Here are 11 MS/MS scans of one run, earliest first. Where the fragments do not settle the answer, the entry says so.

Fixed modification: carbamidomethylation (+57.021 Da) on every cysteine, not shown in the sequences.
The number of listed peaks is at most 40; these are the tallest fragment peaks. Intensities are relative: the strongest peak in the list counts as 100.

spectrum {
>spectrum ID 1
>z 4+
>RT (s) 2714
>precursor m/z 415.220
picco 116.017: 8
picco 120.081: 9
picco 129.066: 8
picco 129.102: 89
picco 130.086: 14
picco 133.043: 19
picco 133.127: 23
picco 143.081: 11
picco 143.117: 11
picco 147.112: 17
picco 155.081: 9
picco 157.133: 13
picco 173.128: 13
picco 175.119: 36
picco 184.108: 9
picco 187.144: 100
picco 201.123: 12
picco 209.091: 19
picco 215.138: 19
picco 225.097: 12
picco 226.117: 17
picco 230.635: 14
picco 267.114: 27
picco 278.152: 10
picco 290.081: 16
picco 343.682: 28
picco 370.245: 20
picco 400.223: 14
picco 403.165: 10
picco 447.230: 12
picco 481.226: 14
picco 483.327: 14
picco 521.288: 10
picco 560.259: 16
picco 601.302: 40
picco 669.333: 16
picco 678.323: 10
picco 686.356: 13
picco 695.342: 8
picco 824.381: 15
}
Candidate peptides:
1. TLNKCEILPEERR, probability 90%
Species: Homo sapiens
Ion assignments: 187.14 is a2, 601.30 is y9^2+, 175.12 is y1, 343.68 is y5^2+, 133.04 is Imm-C(cam), 215.14 is b2, 669.33 is y5-NH3, 230.64 is y3^2+, 400.22 is y6^2+, 686.36 is y5, 403.17 is CEI internal, 521.29 is y8^2+

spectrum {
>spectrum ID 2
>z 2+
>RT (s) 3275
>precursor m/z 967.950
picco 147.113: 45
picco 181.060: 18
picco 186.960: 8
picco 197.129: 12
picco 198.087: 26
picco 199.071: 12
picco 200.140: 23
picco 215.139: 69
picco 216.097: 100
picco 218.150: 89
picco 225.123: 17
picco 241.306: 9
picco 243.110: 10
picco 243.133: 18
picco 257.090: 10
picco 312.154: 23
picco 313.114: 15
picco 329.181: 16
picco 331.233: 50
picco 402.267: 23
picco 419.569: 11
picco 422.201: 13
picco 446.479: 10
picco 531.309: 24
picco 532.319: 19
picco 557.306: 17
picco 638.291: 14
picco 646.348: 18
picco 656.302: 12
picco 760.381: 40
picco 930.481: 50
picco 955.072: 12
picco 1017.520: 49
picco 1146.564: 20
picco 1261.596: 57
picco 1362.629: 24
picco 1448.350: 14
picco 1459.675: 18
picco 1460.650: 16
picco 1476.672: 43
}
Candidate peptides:
1. ELSQNTDESGLNDEAIAK with an M+1 precursor, probability 85%
Species: Homo sapiens
Ion assignments: 216.10 is SQ internal, 218.15 is y2, 215.14 is a2, 1261.60 is y12, 930.48 is y9, 331.23 is y3, 1017.52 is y10, 147.11 is y1, 1476.67 is y14, 760.38 is y7, 198.09 is SQ-H2O internal, 531.31 is y5, 1362.63 is y13, 402.27 is y4, 312.15 is b3-H2O, 200.14 is y2-H2O, 1146.56 is y11, 243.13 is b2, 646.35 is y6, 1459.68 is y14-NH3, 225.12 is b2-H2O, 329.18 is LSQ internal, 243.11 is QN internal

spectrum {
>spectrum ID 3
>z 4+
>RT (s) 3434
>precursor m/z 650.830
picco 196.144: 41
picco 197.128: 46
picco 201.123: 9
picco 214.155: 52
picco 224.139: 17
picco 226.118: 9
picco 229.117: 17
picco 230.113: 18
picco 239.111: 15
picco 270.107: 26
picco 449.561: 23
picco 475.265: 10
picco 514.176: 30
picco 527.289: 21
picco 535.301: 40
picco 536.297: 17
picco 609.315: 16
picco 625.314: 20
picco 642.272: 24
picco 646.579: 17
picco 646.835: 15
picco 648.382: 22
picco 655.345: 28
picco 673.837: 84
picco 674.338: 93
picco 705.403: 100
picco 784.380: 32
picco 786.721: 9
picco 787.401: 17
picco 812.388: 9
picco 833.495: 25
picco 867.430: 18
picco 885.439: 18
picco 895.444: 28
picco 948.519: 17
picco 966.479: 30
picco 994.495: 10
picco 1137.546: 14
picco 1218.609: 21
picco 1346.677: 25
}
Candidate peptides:
1. QLTQ[+0.9840]TTHTDKVPGDEDKGINVFR, probability 55%
2. QLTQTTHTDKVPGDEDKGINVFR with an M+1 precursor, probability 25%
3. Q[+0.9840]LTQTTHTDKVPGDEDKGINVFR, probability 10%
Species: Homo sapiens
Ion assignments under the best match: 705.40 is y6, 674.34 is b6, 673.84 is y12^2+, 214.16 is a2, 197.13 is VP internal, 535.30 is y4, 514.18 is PGDED internal, 895.44 is y16^2+, 270.11 is PGD internal, 1346.68 is y12, 833.50 is y7, 642.27 is PGDEDK internal, 449.56 is y12^3+, 648.38 is y5, 625.31 is y11^2+, 867.43 is parent^3+, 948.52 is y8, 646.58 is parent-NH3^4+, 224.14 is b2-H2O, 646.84 is parent-NH3^4+ iso1, 1137.55 is b10-H2O

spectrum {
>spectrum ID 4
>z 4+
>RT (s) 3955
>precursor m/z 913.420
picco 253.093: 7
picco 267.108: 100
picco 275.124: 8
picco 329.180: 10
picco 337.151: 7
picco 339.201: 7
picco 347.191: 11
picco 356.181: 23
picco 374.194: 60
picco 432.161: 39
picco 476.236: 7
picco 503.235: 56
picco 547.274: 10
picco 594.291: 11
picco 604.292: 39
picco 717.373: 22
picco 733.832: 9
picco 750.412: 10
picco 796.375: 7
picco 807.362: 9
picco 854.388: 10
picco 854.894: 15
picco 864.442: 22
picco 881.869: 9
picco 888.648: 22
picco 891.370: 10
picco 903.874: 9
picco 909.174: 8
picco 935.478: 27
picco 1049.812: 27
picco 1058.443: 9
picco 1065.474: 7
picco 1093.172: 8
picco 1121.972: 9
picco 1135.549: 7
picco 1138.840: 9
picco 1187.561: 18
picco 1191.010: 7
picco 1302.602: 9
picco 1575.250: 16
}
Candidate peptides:
1. VHHEPQLSDKVHNDAQSFDYDHDAFLGAEEAK with an M+1 precursor, probability 80%
2. VHHEPQ[+0.9840]LSDKVHNDAQSFDYDHDAFLGAEEAK, probability 5%
Species: Homo sapiens
Ion assignments under the best match: 267.11 is HE internal, 374.19 is b3, 503.24 is b4, 604.29 is y6, 1049.81 is y28^3+, 935.48 is y9, 356.18 is b3-H2O, 864.44 is y8, 717.37 is y7, 1187.56 is y11, 594.29 is y11^2+, 347.19 is y3, 547.27 is y5, 329.18 is y3-H2O, 1121.97 is y20^2+, 1302.60 is y12, 275.12 is HH internal, 476.24 is y4, 339.20 is PQL internal, 253.09 is DH internal

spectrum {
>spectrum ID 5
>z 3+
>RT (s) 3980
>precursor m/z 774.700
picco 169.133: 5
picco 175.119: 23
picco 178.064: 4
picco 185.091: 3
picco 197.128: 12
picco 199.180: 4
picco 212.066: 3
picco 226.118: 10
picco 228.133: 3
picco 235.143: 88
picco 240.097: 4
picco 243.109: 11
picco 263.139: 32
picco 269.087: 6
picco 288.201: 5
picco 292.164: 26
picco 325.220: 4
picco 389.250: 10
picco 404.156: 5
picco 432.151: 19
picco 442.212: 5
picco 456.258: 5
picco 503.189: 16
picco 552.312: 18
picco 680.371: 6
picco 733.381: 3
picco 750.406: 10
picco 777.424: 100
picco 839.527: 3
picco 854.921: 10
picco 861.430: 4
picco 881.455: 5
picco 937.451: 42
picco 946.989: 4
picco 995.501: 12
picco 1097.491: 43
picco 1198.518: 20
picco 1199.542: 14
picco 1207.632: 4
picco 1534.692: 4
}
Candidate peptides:
1. YVYKPVMNQTCCPQYTIR with an M+1 precursor, probability 90%
Species: Homo sapiens
Ion assignments: 777.42 is y6, 235.14 is a2, 1097.49 is y8, 937.45 is y7, 263.14 is b2, 292.16 is YK internal, 175.12 is y1, 1198.52 is y9, 552.31 is y4, 197.13 is PV internal, 995.50 is b8, 243.11 is NQ internal, 750.41 is b6, 226.12 is PQ internal, 389.25 is y3, 680.37 is y5, 442.21 is PVMN internal, 881.46 is b7, 288.20 is y2, 169.13 is PV-CO internal, 325.22 is KPV internal, 733.38 is b6-NH3

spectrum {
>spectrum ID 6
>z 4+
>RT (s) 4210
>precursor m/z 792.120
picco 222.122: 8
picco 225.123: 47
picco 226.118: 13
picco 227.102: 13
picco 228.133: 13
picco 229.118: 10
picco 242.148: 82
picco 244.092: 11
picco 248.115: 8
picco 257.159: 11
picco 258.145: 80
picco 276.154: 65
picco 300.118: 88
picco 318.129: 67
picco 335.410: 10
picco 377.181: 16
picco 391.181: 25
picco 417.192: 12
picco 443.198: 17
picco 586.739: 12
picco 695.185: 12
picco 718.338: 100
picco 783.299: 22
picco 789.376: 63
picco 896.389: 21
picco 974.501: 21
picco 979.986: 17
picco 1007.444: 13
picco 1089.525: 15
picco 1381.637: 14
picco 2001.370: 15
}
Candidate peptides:
1. LQNGDLDHMIPQHCSSELDGKAPMVDEK with an M+1 precursor, probability 85%
2. LQN[+0.9840]GDLDHMIPQHCSSELDGKAPMVDEK, probability 5%
The extra dalton could be deamidation or an isotope peak.
Species: Homo sapiens
Ion assignments under the best match: 718.34 is y6, 242.15 is b2, 258.15 is y2-H2O, 276.15 is y2, 789.38 is y7, 225.12 is b2-NH3, 391.18 is y3, 974.50 is y9, 1089.53 is y10, 226.12 is PQ internal, 417.19 is SSEL internal, 257.16 is GKA internal, 229.12 is DL internal

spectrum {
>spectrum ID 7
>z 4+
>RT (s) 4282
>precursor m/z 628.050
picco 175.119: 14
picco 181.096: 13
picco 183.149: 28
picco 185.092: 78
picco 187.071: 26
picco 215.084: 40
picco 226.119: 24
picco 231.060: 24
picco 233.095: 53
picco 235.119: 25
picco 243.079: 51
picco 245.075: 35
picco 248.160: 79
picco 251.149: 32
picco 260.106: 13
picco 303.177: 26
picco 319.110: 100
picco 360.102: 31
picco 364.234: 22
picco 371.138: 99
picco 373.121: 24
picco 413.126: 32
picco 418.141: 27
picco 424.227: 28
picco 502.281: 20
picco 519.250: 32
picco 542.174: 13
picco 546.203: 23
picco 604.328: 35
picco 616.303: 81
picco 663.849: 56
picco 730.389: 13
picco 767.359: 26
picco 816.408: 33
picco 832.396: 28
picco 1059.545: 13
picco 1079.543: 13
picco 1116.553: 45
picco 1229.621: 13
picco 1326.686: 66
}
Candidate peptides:
1. EMQADDELLHPLGPDDKNIETK with an M+1 precursor, probability 70%
2. EMQ[+0.9840]ADDELLHPLGPDDKNIETK, probability 15%
The extra dalton could be deamidation or an isotope peak.
Species: Homo sapiens
Ion assignments under the best match: 371.14 is b3-H2O, 248.16 is y2, 1326.69 is y12, 663.85 is y12^2+, 233.10 is a2, 243.08 is b2-H2O, 1116.55 is y10, 604.33 is y5, 360.10 is DDE internal, 424.23 is y7^2+, 364.23 is LLH internal, 1229.62 is y11, 1059.55 is y9

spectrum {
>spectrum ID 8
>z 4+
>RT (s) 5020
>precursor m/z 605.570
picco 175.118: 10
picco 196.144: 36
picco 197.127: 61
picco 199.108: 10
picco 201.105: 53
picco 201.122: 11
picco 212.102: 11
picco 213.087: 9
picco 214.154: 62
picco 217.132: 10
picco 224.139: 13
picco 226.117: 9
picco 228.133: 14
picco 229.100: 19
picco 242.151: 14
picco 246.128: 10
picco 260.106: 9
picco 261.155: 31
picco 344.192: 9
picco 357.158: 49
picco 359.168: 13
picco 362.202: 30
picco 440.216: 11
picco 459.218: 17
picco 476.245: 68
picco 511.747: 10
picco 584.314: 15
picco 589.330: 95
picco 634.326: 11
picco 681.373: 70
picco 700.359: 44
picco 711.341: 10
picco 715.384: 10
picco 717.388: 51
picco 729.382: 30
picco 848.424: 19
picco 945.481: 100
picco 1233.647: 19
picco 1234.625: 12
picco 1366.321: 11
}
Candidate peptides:
1. QLSENRKPFNFLPMQINTNK, probability 90%
Species: Homo sapiens
Ion assignments: 945.48 is y8, 589.33 is y5, 476.25 is y4, 214.15 is a2, 201.11 is PM-CO internal, 717.39 is y6, 357.16 is PMQ internal, 700.36 is y6-NH3, 261.16 is y2, 362.20 is y3, 729.38 is b12-NH3^2+, 848.42 is y7, 229.10 is PM internal, 459.22 is y4-NH3, 242.15 is b2, 228.13 is IN internal, 224.14 is b2-H2O, 359.17 is PFN internal, 201.12 is LS internal, 440.22 is b4-H2O, 711.34 is b6-NH3, 260.11 is MQ internal, 344.19 is y3-H2O

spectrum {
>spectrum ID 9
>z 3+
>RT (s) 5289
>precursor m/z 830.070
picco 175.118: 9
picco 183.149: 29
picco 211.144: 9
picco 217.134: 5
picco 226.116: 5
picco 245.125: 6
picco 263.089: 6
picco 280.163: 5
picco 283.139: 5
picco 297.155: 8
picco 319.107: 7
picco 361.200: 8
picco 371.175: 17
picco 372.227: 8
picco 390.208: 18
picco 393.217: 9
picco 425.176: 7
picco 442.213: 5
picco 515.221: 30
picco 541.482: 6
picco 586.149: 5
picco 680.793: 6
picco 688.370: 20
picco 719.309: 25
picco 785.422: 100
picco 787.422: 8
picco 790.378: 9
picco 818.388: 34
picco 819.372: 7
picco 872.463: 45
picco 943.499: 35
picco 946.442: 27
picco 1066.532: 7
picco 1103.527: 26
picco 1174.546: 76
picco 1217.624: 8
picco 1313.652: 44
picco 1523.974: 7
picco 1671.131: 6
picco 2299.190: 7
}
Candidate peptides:
1. RDGADGFVQLDPLCASPGAAVGASR with an M+1 precursor, probability 90%
Species: Homo sapiens
Ion assignments: 785.42 is y9, 1174.55 is b11, 872.46 is y10, 1313.65 is y14, 943.50 is y11, 818.39 is b8, 515.22 is b5, 183.15 is PL-CO internal, 946.44 is b9, 1103.53 is y12, 719.31 is b7, 688.37 is y8, 390.21 is y4, 371.18 is PLC internal, 790.38 is a8, 211.14 is PL internal, 175.12 is y1, 393.22 is y9^2+, 297.16 is PGAA internal, 319.11 is CAS internal, 245.13 is y2-NH3, 442.21 is PLCA internal

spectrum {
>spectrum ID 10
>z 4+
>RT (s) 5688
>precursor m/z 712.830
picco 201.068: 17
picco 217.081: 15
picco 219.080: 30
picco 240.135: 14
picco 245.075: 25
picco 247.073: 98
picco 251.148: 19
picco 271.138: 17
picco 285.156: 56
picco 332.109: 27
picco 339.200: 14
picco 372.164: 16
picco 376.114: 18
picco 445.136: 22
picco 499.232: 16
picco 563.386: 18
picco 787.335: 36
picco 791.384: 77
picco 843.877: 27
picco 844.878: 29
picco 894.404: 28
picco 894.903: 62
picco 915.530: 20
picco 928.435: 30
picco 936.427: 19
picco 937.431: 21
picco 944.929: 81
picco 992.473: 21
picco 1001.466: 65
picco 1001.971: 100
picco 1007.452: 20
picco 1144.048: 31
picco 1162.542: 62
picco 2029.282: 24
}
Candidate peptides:
1. MDESVNGILTTLCNHSFHSQCLQR with an M+1 precursor, probability 75%
2. MDESVN[+0.9840]GILTTLCNHSFHSQCLQR, probability 15%
The extra dalton could be deamidation or an isotope peak.
Species: Homo sapiens
Ion assignments under the best match: 1001.97 is y16^2+ iso1, 247.07 is b2, 944.93 is y15^2+, 791.38 is y6, 1001.47 is y16^2+, 1162.54 is y9, 894.90 is y14^2+ iso1, 285.16 is NGI internal, 787.34 is y12^2+, 928.44 is y7, 219.08 is a2, 894.40 is y14^2+, 332.11 is DES internal, 843.88 is y13^2+, 245.08 is DE internal, 445.14 is b4-H2O, 992.47 is y16-H2O^2+, 936.43 is y15-NH3^2+, 376.11 is b3, 271.14 is VNG internal, 372.16 is HSF internal, 217.08 is ES internal

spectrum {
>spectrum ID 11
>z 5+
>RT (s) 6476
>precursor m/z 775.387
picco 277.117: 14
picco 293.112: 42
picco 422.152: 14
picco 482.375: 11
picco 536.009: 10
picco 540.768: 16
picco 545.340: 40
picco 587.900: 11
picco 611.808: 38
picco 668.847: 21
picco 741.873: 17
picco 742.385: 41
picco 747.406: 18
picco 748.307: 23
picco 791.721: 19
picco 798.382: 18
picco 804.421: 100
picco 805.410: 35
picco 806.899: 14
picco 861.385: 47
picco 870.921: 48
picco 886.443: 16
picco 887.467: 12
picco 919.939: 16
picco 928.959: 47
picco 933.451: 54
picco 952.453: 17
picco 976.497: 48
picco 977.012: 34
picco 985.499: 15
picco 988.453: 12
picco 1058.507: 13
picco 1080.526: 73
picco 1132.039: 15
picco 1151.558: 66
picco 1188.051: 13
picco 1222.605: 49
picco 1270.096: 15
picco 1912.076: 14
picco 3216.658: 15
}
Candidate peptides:
1. EQEELKKKEDEKAAAEIYEEFLAAFEGSDGNKVK, probability 90%
Species: Homo sapiens
Ion assignments: 804.42 is y8, 1080.53 is y10, 1151.56 is y11, 933.45 is y9, 1222.61 is y12, 870.92 is y16^2+, 976.50 is b17-H2O^2+, 928.96 is b16^2+, 293.11 is YE internal, 545.34 is y5, 611.81 is y12^2+, 977.01 is b17-NH3^2+, 747.41 is y7, 952.45 is y17^2+, 741.87 is y14^2+, 540.77 is y10^2+, 985.50 is b17^2+, 422.15 is YEE internal, 277.12 is EF internal, 1058.51 is b18-NH3^2+

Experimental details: Sample: Homo sapiens. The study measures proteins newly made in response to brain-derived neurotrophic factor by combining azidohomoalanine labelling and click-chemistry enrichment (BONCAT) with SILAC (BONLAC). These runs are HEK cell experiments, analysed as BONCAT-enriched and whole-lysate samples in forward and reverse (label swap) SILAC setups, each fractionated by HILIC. The sample: material: cultured cells; fraction: HILIC fraction 13. Proteolysis: trypsin. Which fragmentation method? HCD.